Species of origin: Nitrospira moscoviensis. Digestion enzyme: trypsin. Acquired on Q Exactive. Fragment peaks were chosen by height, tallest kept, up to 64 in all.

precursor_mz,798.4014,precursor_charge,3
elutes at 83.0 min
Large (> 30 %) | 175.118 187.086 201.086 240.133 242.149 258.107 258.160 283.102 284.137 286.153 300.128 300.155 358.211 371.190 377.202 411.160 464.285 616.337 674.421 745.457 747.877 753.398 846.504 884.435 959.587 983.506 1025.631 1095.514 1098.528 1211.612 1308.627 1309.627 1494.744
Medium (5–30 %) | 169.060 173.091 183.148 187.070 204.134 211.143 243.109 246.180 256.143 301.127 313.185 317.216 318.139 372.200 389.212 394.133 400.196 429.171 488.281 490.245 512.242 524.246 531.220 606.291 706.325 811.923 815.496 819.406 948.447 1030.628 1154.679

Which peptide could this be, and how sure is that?
AEVAC[Carbamidomethyl]VTC[Carbamidomethyl]GQTGEAITAPLFLGK
P(correct): 90%
Competing matches: none found

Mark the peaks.
201.086: b2 | 674.421: y6 | 846.504: y8 | 745.457: y7 | 300.155: b3 | 358.211: internal PLF | 258.107: internal GEA | 464.285: y4 | 371.190: b4 | 959.587: y9 | 173.091: a2 | 317.216: y3 | 204.134: y2 | 1030.628: y10 | 531.220: b5
Probable second peptide in the scan: EGNQLVEKPWLDVMHQVVDR/3 at m/z 798.07, with 175.118: y1 | 187.070: b2 | 389.212: y3 | 429.171: b4 | 488.281: y4 | 616.337: y5 | 753.398: y6 | 884.435: y7 | 983.506: y8 | 1098.528: y9 | 1211.612: y10 | 1494.744: y12